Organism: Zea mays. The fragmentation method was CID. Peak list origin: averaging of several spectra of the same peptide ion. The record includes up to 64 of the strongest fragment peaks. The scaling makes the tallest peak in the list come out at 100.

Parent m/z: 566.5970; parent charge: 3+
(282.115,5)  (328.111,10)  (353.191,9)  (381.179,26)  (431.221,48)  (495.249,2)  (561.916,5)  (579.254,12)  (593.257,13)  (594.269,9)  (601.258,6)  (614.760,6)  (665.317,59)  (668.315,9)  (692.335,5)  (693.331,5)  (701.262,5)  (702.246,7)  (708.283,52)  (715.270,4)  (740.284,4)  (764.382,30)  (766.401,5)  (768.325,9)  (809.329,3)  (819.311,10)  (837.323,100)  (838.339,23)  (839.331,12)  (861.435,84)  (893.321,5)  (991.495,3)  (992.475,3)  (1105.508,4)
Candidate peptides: {"HGSVPDDEPVGNYSPK": "90%"}
Molecular formula: C73H108N20O27
Monoisotopic mass: 1696.7693 Da
Share of listed intensity explained: 84%
Bond coverage: 7 of 15
Order not fixed by the main ion series: H1-S3, P5-D6, G11-K16
Peak labels: 282.12 (b3); 328.11 (internal-PDD); 353.19 (a4); 381.18 (b4); 431.22 (y8++); 593.26 (b6); 594.27 (b6 13C); 665.32 (y6); 708.28 (b7); 764.38 (y7); 809.33 (a8); 819.31 (b8-H2O); 837.32 (b8); 838.34 (b8 13C); 839.33 (b8 13C2); 861.44 (y8); 1105.51 (y10)